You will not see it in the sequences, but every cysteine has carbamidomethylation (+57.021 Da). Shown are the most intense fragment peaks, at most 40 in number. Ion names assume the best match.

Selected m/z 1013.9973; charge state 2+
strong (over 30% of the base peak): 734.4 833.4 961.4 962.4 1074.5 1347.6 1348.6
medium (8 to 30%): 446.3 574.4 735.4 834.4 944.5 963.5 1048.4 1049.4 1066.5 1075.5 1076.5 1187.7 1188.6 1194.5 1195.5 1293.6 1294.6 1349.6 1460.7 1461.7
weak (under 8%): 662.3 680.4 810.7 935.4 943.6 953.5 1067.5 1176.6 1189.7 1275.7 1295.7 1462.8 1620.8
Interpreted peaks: y4 (446.3) | y5 +Q (574.4) | y6 +C (734.4) | y7 +V (833.4) | y8 +Q (961.4) | y9 +L (1074.5) | y10 +L (1187.7) | y11 +C (1347.6) | y12 +I (1460.7) | y13 +C (1620.8) | b6 (680.4) | b8 +CL (953.5) | b9 +L (1066.5) | b10 +Q (1194.5) | b11 +V (1293.6) | y8-18 (943.6) | y8-17 (944.5) | b6-18 (662.3) | b8-18 (935.4) | b9-18 (1048.4) | b10-18 (1176.6) | b11-18 (1275.7) | y6 isotope (735.4) | y7 isotope (834.4) | y8 isotope (962.4) | b9-18 isotope (1049.4) | b9 isotope (1067.5) | y9 isotope (1075.5) | y10 isotope (1188.6) | b10 isotope (1195.5) | b11 isotope (1294.6) | y11 isotope (1348.6)
Peptide call: TSAFCICLLQVCQSALR
ID confidence: 99%
Formula: C85H143N25O26S3
Calculated mass: 2025.9798 Da
Precursor mass error: +0.1 ppm
Share of listed intensity explained: 92%
Organism: Trypanosoma cruzi
Residues whose order the peaks leave open: T1-F4, S14-R17

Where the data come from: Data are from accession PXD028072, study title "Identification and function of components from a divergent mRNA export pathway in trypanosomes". Biological source: Trypanosoma cruzi Dm28c. Conditions of this sample: strain: Dm28c; treatment: pull-down bait TcSub2. Proteins were subjected to digestion with trypsin. Instrument of acquisition: LTQ Orbitrap XL ETD. Expect fragment mass errors of up to 0.5 m/z.